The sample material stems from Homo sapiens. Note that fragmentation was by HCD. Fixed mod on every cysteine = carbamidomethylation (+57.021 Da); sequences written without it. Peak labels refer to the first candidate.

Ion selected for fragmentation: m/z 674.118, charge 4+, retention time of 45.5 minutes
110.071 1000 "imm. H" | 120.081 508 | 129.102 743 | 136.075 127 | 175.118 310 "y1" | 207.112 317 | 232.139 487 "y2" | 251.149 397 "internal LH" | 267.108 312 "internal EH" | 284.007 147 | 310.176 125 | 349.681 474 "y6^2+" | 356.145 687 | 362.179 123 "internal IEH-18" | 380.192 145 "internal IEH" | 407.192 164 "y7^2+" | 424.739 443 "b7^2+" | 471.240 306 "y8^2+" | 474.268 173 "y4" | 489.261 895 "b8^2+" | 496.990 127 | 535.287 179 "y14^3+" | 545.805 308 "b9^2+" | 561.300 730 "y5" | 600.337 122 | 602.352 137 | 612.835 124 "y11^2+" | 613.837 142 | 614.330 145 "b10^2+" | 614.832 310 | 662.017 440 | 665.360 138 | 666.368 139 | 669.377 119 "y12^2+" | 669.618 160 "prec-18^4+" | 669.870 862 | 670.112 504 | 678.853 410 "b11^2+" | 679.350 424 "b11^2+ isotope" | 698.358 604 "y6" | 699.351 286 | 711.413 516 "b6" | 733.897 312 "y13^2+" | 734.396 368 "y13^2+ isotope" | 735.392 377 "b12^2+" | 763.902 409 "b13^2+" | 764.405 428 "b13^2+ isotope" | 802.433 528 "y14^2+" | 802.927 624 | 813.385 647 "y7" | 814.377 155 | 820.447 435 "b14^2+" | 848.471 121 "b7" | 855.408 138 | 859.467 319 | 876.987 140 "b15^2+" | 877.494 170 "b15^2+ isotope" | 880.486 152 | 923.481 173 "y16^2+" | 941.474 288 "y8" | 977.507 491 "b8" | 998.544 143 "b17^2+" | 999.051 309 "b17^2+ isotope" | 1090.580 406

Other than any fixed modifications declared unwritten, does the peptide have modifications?
Modifications to report: none.

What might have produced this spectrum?
#1 RLQAIEHELHELGLLKDHSLEGR, probability 99%